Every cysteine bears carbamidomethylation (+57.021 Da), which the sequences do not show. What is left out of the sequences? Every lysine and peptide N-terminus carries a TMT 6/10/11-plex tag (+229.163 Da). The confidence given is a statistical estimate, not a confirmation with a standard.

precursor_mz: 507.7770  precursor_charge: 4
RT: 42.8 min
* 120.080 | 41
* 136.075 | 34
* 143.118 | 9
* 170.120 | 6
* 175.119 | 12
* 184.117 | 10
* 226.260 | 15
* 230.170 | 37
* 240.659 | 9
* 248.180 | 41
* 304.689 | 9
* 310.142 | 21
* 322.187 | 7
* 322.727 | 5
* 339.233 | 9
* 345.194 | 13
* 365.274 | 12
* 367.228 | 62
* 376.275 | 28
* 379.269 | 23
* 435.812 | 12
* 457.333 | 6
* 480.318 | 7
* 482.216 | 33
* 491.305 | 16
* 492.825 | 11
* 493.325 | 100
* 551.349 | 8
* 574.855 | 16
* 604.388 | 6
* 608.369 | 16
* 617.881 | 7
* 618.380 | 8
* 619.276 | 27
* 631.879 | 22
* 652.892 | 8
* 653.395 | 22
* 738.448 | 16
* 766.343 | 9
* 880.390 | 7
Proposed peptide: KGLIDYNFHCFR (firm, 99%)
Chemical formula: C88[13C]8H144N22[15N]2O22S | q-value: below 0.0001 | Observed mass: 2027.079 Da
Fragment annotation: 175.12 y(1) | 322.19 y(2) | 482.22 y(3) | 619.28 y(4) | 310.14 y(4)++ | 766.34 y(5) | 880.39 y(6) | 322.73 b(2)++ | 379.27 b(3)++ | 435.81 b(4)++ | 493.33 b(5)++ | 574.86 b(6)++ | 631.88 b(7)++ | 120.08 imm. F | 136.08 imm. Y | 230.17 cleaved tag

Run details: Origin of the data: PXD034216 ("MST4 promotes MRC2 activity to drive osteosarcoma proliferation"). The specimen is from Homo sapiens. Sample details: strain: SaOS-2; material: osteosarcoma cells; tmt mix: MST4 overexpression and empty vector control, three replicates each. Enzyme used for proteolysis: trypsin. Precursors were fragmented using HCD; instrument: Orbitrap Fusion.